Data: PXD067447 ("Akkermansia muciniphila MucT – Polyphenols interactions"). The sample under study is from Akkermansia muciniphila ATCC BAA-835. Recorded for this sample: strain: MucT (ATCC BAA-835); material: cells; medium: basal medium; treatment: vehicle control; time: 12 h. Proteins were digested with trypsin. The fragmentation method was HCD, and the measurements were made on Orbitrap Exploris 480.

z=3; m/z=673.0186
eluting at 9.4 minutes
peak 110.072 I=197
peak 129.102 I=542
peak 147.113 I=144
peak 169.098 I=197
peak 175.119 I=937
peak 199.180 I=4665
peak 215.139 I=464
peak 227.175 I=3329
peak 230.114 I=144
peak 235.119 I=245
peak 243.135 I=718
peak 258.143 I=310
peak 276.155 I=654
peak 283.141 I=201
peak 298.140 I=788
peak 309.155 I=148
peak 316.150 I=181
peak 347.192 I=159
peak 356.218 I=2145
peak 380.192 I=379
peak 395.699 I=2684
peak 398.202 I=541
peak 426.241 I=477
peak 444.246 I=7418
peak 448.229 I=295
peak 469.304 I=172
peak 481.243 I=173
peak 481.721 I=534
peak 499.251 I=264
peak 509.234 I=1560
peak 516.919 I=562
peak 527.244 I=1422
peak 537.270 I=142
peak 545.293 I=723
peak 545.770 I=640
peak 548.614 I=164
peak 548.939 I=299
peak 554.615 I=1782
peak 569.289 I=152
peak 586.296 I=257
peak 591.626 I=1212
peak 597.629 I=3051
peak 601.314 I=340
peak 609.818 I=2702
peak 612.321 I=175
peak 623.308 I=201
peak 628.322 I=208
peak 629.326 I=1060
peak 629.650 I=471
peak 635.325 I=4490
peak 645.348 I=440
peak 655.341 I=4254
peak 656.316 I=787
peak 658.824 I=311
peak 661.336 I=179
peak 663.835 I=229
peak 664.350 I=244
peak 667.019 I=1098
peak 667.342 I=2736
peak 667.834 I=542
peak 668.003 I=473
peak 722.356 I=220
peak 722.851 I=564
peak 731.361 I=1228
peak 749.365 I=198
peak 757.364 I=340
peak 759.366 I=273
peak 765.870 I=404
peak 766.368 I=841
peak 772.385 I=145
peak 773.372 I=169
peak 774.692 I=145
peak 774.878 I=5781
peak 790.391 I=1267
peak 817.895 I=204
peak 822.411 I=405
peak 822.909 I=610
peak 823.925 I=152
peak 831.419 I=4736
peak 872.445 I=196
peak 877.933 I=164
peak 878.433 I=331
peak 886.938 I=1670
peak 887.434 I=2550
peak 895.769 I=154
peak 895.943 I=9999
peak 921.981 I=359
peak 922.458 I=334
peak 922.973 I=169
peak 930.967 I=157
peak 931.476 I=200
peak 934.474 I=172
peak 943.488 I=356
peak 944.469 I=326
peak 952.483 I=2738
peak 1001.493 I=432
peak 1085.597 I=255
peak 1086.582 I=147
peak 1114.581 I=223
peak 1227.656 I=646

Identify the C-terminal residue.
Arginine, i.e. R.

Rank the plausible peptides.
- ILELSQDKKGDGNGSSGRR - firm, 99%

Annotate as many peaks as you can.
175.119 is y1 | 199.180 is a2 | 215.139 is internal LE-CO | 227.175 is b2 | 243.135 is internal LE | 356.218 is b3 | 395.699 is y8++ | 469.304 is b4 | 481.721 is y10++ | 545.770 is y11++ | 554.615 is y16+++ | 597.629 is y17+++ | 601.314 is y6-H2O | 609.818 is y12++ | 635.325 is y18+++ | 658.824 is y13-NH3++ | 667.019 is prec-H2O+++ | 722.356 is y14-H2O++ | 722.851 is y14-NH3++ | 731.361 is y14++ | 765.870 is y15-H2O++ | 766.368 is y15-NH3++ | 772.385 is y8-H2O | 773.372 is y8-NH3 | 774.878 is y15++ | 790.391 is y8 | 822.411 is y16-H2O++ | 822.909 is y16-NH3++ | 831.419 is y16++ | 886.938 is y17-H2O++ | 887.434 is y17-NH3++ | 895.943 is y17++ | 952.483 is y18++ | 1227.656 is b11